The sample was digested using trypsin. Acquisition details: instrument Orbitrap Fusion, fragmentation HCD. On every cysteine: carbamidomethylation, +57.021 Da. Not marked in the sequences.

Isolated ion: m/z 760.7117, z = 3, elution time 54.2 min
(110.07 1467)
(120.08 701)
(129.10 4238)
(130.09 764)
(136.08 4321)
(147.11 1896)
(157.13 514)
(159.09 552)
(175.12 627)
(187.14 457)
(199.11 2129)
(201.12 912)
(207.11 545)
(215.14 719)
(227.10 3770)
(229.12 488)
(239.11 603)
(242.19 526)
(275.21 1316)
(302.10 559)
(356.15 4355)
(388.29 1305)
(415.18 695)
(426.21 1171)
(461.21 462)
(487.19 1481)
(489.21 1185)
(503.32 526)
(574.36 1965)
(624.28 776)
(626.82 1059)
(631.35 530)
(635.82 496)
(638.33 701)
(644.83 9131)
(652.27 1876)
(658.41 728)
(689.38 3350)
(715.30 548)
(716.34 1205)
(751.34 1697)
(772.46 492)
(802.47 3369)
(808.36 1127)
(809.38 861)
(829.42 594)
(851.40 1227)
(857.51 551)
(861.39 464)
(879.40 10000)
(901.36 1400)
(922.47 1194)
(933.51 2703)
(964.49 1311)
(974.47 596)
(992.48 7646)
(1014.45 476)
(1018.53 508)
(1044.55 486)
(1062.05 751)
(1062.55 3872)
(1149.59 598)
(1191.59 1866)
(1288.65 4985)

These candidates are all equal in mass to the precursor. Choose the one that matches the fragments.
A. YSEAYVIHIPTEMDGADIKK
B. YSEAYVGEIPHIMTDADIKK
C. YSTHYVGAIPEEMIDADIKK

The answer is YSTHYVGAIPEEMIDADIKK, option C.

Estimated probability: 99%
What each peak is: imm. H (110.07), y1-18 (129.10), y1-17 (130.09), imm. Y (136.08), y1 (147.11), internal-PE-28 (199.11), internal-ID-28 (201.12), internal-PE (227.10), internal-ID (229.12), internal-TH (239.11), internal-IK (242.19), y2 (275.21), internal-DAD (302.10), internal-PEE (356.15), y3 (388.29), internal-IDAD (415.18), a4 (461.21), internal-PEEM (487.19), b4 (489.21), y4 (503.32), y5 (574.36), a5 (624.28), y11-18^2 (635.82), y11^2 (644.83), b5 (652.27), y6 (689.38), internal-PEEMID (715.30), b6 (751.34), y7 (802.47), b7 (808.36), a8 (851.40), b8-18 (861.39), b8 (879.40), y8 (933.51), a9 (964.49), b9-18 (974.47), b9 (992.48), y9-18 (1044.55), y9 (1062.55), y10 (1191.59), y11 (1288.65)